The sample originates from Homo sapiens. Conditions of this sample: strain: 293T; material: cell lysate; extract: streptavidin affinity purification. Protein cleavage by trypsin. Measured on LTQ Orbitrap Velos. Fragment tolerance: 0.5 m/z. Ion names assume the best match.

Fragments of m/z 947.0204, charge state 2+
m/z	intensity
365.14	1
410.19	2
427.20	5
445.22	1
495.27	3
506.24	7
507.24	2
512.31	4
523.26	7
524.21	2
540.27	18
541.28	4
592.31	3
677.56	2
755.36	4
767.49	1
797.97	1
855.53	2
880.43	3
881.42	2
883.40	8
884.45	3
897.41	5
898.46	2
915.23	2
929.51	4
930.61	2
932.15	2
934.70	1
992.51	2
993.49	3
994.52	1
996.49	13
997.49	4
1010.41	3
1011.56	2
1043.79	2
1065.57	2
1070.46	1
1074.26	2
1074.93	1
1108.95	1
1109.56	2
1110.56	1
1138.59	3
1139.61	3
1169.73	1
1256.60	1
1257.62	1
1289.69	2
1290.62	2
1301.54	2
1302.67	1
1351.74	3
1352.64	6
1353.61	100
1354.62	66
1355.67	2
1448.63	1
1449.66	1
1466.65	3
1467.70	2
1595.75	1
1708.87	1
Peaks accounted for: 1353.61 y10, 1354.62 y10 13C, 540.27 b5, 996.49 y7, 883.40 y6, 523.26 b5-NH3, 897.41 b8, 755.36 y5, 997.49 y7 13C, 512.31 a5, 541.28 b5 13C, 1466.65 y11, 880.43 b8-NH3, 592.31 y4, 993.49 b9-NH3, 884.45 y6 13C, 1138.59 b10, 1109.56 y8, 1467.70 y11 13C, 881.42 b8-NH3 13C, 677.56 y10++, 898.46 b8 13C, 992.51 b9-H2O, 524.21 b5-NH3 13C, 410.19 b4-NH3, 1110.56 y8 13C, 994.52 b9-NH3 13C, 445.22 y3, 1595.75 b13
Sequences that fit:
- LANQIPFIIQYFM[Oxidation]LR[Label:13C(6)15N(4)] | 0.99
Molecular formula: C84[13C]6H139N17[15N]4O21S
Calculated mass: 1892.0258 Da
Intensity explained: 79%
Bonds covered: 9 of 14
Protein match: Interferon-induced GTP-binding protein Mx2 (MX2, P20592)
Residues: 641-655
Taxon: Homo sapiens
Observed mass: 1892.026 Da
Order not fixed by the main ion series: L1-Q4, P6-F7, L14-R15